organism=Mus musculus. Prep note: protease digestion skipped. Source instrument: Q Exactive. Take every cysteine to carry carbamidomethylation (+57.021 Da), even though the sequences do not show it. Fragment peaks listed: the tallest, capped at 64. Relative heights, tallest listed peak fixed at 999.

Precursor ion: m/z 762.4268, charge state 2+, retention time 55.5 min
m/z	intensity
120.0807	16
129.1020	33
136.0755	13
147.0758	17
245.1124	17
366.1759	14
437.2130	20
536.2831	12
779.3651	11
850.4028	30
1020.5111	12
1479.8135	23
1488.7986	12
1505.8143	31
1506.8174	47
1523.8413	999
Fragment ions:
- 1523.84: parent
- 120.08: imm F
- 136.08: imm Y
Top candidate: ALKRQGRTLYGFGG
Certainty: weak
Precursor neutral mass: 1522.839 Da